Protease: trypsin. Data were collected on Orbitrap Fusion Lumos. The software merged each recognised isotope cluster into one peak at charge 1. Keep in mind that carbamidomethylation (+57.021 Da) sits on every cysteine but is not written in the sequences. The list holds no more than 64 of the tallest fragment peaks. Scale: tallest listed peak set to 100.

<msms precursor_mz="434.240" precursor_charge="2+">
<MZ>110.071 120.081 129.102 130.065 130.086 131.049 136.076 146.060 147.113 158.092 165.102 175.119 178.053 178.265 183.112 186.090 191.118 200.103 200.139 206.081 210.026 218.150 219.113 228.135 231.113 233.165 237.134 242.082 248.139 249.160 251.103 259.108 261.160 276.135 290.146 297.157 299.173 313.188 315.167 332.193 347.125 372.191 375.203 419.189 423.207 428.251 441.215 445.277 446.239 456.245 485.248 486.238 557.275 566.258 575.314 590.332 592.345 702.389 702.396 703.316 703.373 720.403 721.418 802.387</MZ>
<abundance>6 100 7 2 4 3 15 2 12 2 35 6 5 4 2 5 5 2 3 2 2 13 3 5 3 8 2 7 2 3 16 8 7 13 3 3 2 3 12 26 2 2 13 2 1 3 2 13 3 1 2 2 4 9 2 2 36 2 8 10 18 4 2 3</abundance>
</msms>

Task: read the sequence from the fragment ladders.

Neutral mass 866.465 Da (precursor m/z 434.240, 2+).

y series, reading in from the C-terminus, initial value water plus a proton (19.018):
y1 147.113: +128.095 = K
y2 218.150: +71.037 = A
y3 332.193: +114.043 = N
y4 445.277: +113.084 = L/I
y5 592.345: +147.068 = F
y6 720.403: +128.058 = Q
Last y ion to MH+: 147.07 = F

Here is the b series, read from the N-terminus and starting from a proton (1.007):
b2 276.135: +275.128 = a mass that would fit F + Q, or K + M(+15.99)
b3 423.207: +147.072 = F

The assignment is FQFLNAK, and calculation gives its mass as 866.465 Da. Caveat: nothing in these steps tells L from I.

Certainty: very strong, 99%
Ions assigned: 147.113: y1+ | 218.150: y2+ | 332.193: y3+ | 445.277: y4+ | 592.345: y5+ | 720.403: y6+ | 276.135: b2+ | 423.207: b3+ | 129.102: y1-H2O+ | 130.086: y1-NH3+ | 200.139: y2-H2O+ | 315.167: y3-NH3+ | 428.251: y4-NH3+ | 575.314: y5-NH3+ | 703.373: y6-NH3+ | 259.108: b2-NH3+ | 248.139: a2+ | 228.135: LN internal | 233.165: FL-CO internal | 261.160: FL internal | 299.173: LNA internal | 375.203: FLN internal | 446.239: FLNA internal | 120.081: imm. F